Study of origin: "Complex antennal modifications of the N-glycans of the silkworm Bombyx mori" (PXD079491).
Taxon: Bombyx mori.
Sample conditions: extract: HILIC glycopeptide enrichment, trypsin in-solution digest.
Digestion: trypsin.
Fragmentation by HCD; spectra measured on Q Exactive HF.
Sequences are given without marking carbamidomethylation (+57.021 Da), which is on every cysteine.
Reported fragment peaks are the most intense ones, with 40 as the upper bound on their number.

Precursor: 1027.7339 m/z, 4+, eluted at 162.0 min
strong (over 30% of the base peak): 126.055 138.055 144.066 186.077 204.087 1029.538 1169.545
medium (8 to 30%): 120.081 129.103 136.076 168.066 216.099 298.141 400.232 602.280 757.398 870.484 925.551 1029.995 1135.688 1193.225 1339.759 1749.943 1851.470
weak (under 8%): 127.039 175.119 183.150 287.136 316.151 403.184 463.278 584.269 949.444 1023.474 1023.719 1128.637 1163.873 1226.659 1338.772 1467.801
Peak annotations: 175.119 -> y1 | 400.232 -> y4 | 757.398 -> y8 | 870.484 -> y9 | 1226.659 -> y12 | 1467.801 -> y14 | 1169.545 -> y32 3+ | 1193.225 -> y33 3+ | 316.151 -> b3 | 403.184 -> b4 | 602.280 -> b6 | 298.141 -> b3-H2O | 584.269 -> b6-H2O | 1023.474 -> p-NH3 4+ | 287.136 -> int. SQA | 136.076 -> immonium Y | 1023.719 -> p-NH3 4+ iso1
Peptide matches:
- DSISQAPGSCSCTGECISTDKYVHQLNELLGNSVPAGR (prob. 0.90)
Chemical formula: C168H271N51O63S3
Calculated mass: 4106.8732 Da
Error: +8.1 ppm
Matched intensity: 28%
Cleavages seen: 10 of 37
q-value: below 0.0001
Source protein: Alanine--glyoxylate aminotransferase 2, mitochondrial (A0A8R1WNA8)
Position in protein: 214-251
Precursor neutral mass: 4106.906 Da
Order taken from the database: D1-I3, P7-H24, Q25-L26, N27-L29, G31-V34, P35-G37